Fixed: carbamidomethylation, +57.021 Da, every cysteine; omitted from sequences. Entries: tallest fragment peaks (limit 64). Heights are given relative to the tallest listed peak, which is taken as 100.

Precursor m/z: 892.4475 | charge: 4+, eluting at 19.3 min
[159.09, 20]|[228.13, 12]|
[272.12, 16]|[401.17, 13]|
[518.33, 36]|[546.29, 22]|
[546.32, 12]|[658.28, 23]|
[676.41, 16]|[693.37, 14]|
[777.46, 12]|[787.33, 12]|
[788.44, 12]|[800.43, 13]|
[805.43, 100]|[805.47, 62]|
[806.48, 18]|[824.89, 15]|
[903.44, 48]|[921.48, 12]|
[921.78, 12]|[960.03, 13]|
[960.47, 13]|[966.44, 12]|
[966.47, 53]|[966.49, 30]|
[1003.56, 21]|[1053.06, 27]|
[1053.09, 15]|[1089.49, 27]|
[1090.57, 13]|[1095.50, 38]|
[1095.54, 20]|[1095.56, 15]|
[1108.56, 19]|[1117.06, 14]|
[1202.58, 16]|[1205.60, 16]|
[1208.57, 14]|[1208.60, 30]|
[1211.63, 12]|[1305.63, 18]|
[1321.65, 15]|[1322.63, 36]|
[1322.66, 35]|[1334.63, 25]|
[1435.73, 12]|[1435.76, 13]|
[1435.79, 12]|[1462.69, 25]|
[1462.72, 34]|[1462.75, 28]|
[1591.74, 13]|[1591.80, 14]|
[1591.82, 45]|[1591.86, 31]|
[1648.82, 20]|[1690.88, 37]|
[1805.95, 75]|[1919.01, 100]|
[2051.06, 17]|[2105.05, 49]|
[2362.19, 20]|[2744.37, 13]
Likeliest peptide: KYIISAEPTSDEQWLDVGVINLEGTFDNEKR
Confidence in the match: very high
Theoretical neutral mass: 3565.7577 Da
Intensity explained: 51%
Cleavages seen: 18 of 30
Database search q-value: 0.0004
Taxon: Strongyloides stercoralis
Measured neutral mass: 3565.761 Da
Residues the ladder does not order: K1-I4, S5-A6, P8-T9, G18-V19, G24-D27, N28-R31
Marked peaks: 159.09 = imm. W; 518.33 = b4+; 546.29 = y4+; 676.41 = b6+; 805.43 = b7+; 824.89 = b14++; 903.44 = y16++; 966.47 = y8+; 1003.56 = b9+; 1090.57 = b10+; 1095.50 = y9+; 1108.56 = y19-NH3++; 1117.06 = y19++; 1205.60 = b11+; 1208.60 = y10+; 1305.63 = y11-NH3+; 1322.63 = y11+; 1334.63 = b12+; 1435.73 = y12+; 1462.72 = b13+; 1591.80 = y14+; 1690.88 = y15+; 1919.01 = y17+; 2105.05 = y18+; 2362.19 = y20+; 2744.37 = y24-H2O+

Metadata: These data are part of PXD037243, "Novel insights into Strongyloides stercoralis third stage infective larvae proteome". Organism: Strongyloides stercoralis. 10,000 iL3 lysed in RapiGest/TEAB with sonication; reduced (TCEP), alkylated (iodoacetamide), trypsin-digested, C18 cleanup. Micro-LC (Halo C18) and nano-LC (PepMap C18) with TripleTOF 5600+ DDA; searched with ProteinPilot/Mascot against S. stercoralis UniProt. Recorded for this sample: material: infective third-stage larvae (iL3); time: 3 days agar plate culture; extract: RapiGest SF in TEAB lysate, tryptic digest. Digest: trypsin. MS used: TripleTOF 5600.